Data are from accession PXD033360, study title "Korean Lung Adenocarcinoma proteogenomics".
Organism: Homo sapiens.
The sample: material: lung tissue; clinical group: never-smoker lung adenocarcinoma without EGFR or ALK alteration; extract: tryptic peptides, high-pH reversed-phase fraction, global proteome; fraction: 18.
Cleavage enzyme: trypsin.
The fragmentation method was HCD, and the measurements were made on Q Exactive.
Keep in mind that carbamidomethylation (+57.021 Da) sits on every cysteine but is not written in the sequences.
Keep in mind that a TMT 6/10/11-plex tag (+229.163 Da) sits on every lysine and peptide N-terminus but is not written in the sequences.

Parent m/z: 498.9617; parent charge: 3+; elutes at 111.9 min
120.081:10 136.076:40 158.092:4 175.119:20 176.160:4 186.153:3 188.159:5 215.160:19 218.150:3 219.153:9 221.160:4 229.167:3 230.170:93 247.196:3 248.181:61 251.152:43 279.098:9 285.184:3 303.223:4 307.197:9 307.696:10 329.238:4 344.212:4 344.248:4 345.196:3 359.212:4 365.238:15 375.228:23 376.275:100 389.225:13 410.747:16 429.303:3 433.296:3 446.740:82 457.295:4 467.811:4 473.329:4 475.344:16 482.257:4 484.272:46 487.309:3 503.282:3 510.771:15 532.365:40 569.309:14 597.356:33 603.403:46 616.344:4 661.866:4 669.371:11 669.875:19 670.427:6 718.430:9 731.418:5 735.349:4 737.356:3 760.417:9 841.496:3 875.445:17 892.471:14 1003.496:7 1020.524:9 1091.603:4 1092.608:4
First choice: RDLYDAGVK
Match confidence: secure, 98%
Modifications: only the fixed ones; Formula: C61[13C]8H113N15[15N]2O19; Monoisotopic mass: 1493.8608 Da; Precursor mass error: +1.7 ppm; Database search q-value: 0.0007; From protein: Annexin A2 (ANXA2, P07355); Location: 196-204; Species: Homo sapiens; Precursor neutral mass: 1493.863 Da; Cleavage: one end was not made by the enzyme; Residues whose order the peaks leave open: R1-D2
Fragment ions:
120.081 10 ?
136.076 40 immonium Y
158.092 4 ?
175.119 20 ?
176.160 4 ?
186.153 3 ?
188.159 5 ?
215.160 19 ?
218.150 3 ?
219.153 9 ?
221.160 4 ?
229.167 3 ?
230.170 93 cleaved tag
247.196 3 ?
248.181 61 ?
251.152 43 b2++
279.098 9 internal YD
285.184 3 ?
303.223 4 ?
307.197 9 ?
307.696 10 b3++
329.238 4 ?
344.212 4 ?
344.248 4 ?
345.196 3 ?
359.212 4 ?
365.238 15 ?
375.228 23 ?
376.275 100 y1
389.225 13 b4++
410.747 16 ?
429.303 3 ?
433.296 3 ?
446.740 82 b5++
457.295 4 ?
467.811 4 ?
473.329 4 ?
475.344 16 y2
482.257 4 b6++
484.272 46 b2-NH3
487.309 3 ?
503.282 3 ?
510.771 15 b7++
532.365 40 y3
569.309 14 ?
597.356 33 b3-NH3
603.403 46 y4
616.344 4 ?
661.866 4 ?
669.371 11 ?
669.875 19 ?
670.427 6 ?
718.430 9 y5
731.418 5 ?
735.349 4 ?
737.356 3 ?
760.417 9 b4-NH3
841.496 3 ?
875.445 17 b5-NH3
892.471 14 b5
1003.496 7 b7-NH3
1020.524 9 b7
1091.603 4 y8-H2O
1092.608 4 y8-H2O M+1